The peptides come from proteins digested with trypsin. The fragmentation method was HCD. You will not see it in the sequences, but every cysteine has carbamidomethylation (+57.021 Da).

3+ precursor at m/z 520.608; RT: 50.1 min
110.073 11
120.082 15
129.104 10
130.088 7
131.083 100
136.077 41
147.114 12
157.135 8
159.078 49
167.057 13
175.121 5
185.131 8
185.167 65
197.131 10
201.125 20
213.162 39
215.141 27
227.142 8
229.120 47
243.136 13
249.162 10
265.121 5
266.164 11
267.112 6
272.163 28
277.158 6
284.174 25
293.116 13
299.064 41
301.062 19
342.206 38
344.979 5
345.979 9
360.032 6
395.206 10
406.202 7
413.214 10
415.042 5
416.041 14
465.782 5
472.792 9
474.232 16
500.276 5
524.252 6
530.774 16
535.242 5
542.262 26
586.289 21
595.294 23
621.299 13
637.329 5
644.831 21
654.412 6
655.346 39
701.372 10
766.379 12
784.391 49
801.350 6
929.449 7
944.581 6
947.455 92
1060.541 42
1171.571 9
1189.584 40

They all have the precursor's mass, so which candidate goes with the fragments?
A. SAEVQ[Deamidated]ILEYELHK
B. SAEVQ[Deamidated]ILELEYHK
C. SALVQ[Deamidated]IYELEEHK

C
Matched b and y ions: 4 for A, 4 for B and 17 for C.

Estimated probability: 99%
Peak annotations:
147.114 y1 +K
284.174 y2 +H
413.214 y3 +E
542.262 y4 +E
655.346 y5 +L
784.391 y6 +E
947.455 y7 +Y
474.232 y7++
1060.541 y8 +I
530.774 y8++
1189.584 y9 +Q[Deamidated]
595.294 y9++
644.831 y10++ +V
701.372 y11++ +L
159.078 b2 +SA
272.163 b3 +L
500.276 b5 +VQ[Deamidated]
129.104 y1-H2O
130.088 y1-NH3
266.164 y2-H2O
395.206 y3-H2O
524.252 y4-H2O
766.379 y6-H2O
929.449 y7-H2O
1171.571 y9-H2O
586.289 y9-H2O++
131.083 a2
157.135 internal-AL-CO
185.131 internal-AL
185.167 internal-LV-CO
201.125 internal-VQ[Deamidated]-CO
213.162 internal-LV
215.141 internal-Q[Deamidated]I-CO
229.120 internal-VQ[Deamidated]
243.136 internal-Q[Deamidated]I
249.162 internal-IY-CO
265.121 internal-YE-CO
267.112 internal-EH
277.158 internal-IY
293.116 internal-YE
342.206 internal-LVQ[Deamidated]
406.202 internal-Q[Deamidated]IY
535.242 internal-Q[Deamidated]IYE
110.073 immonium H
136.077 immonium Y